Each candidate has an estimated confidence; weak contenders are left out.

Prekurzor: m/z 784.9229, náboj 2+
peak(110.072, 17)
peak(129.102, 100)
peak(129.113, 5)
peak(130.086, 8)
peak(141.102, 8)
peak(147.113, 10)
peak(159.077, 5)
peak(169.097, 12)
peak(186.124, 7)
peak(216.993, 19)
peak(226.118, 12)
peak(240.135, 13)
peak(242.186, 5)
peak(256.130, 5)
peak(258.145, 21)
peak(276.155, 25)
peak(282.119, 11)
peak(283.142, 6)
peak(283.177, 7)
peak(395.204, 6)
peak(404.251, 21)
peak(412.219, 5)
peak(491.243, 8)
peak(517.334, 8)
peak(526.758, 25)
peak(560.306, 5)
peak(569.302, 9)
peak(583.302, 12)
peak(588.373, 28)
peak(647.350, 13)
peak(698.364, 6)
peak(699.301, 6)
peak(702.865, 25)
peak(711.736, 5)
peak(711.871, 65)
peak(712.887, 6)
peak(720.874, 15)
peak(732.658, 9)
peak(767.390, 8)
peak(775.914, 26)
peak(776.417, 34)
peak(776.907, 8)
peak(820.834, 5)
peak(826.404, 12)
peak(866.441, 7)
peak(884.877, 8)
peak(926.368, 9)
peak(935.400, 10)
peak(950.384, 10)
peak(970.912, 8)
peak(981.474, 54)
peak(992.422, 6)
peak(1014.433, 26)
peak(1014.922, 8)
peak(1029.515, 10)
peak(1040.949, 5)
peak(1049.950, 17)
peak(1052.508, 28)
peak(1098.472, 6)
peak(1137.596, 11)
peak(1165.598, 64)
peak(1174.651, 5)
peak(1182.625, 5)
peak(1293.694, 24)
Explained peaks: y1-H2O at 129.102; b13++ at 711.871; b11 at 1165.598; b9 at 981.474; prec-NH3++ at 776.417; y5 at 588.373; b10 at 1052.508; prec-H2O++ at 775.914; y2 at 276.155; b10++ at 526.758; b13-H2O++ at 702.865; b12 at 1293.694; y2-H2O at 258.145; y3 at 404.251; H immonium at 110.072; b12++ at 647.350; b11++ at 583.302; b3 at 282.119; a11 at 1137.596; y1 at 147.113; y4 at 517.334; y1-NH3 at 130.086; b7 at 767.390; b9++ at 491.243; b8 at 866.441; b4 at 395.204; y12++ at 712.887; internal-LK at 242.186; R immonium at 129.113; y10 at 1174.651
Peptide matches:
- SGHLSREVDALKEK	0.98
PTMs: none | Formula: C66H113N21O23 | Matched intensity: 69% | Bonds covered: 10 of 13 | Source protein: Filamin A-interacting protein 1-like (Filip1l, Q6P6L0) | Organism: Mus musculus | Precursor neutral mass: 1567.831 Da | Stretches of unproven order: S1-G2, S5-E7

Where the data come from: Source species: Mus musculus. Sample details: strain: NRAS-mutated mouse melanoma cells; material: cultured melanoma cells; medium: HAM F-12 with 10% fetal bovine serum; extract: anti-ARAF immunoprecipitation, on-bead tryptic digest. The protein sample was treated with trypsin for digestion. Tandem mass spectra were obtained on Q Exactive HF-X by means of HCD fragmentation.